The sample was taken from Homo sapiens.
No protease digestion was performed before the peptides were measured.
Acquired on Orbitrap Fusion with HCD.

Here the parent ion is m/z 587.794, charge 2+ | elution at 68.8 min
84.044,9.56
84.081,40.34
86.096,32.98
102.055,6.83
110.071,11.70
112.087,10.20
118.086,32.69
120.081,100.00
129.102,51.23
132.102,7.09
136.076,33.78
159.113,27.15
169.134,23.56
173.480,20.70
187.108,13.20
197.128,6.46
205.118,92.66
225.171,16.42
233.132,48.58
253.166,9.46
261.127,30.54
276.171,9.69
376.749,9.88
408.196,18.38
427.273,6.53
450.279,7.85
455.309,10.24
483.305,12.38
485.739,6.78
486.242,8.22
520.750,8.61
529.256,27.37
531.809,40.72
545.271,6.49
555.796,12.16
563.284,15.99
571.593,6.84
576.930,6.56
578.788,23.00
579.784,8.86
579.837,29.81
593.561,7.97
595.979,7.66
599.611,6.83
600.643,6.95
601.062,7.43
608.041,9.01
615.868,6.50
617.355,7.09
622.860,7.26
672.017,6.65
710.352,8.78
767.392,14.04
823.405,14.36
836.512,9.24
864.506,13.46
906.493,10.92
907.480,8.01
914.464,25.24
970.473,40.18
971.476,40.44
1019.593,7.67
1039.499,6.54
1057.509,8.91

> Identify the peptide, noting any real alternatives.
M[+15.9949]LFKETGFSV, probability 99%

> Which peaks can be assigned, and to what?
E-H2O immonium: 84.044
K-NH3 immonium: 84.081
L/I immonium: 86.096
E immonium: 102.055
y1: 118.086
F immonium: 120.081
y2-H2O: 187.108
b2-CH4SO: 197.128
y2: 205.118
a2: 233.132
b2: 261.127
int(FK): 276.171
b3: 408.196
b8²⁺: 485.739
b8²⁺ M+1: 486.242
b9²⁺: 529.256
precursor-CH4SO²⁺: 555.796
precursor-H2O²⁺: 578.788
y7: 767.392
b7: 823.405
y8: 914.464
b8: 970.473
b8 M+1: 971.476
b9-H2O: 1039.499
b9: 1057.509

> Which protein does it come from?
Tyrosine-protein phosphatase non-receptor type 2 (PTPN2, P17706), residues 134 to 143.

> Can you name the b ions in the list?
b2, b3, b7, b8 and b9.

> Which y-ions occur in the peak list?
y1, y2, y7 and y8.

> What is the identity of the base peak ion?
The signal at m/z 120.081 corresponds to F immonium, namely the immonium ion of phenylalanine.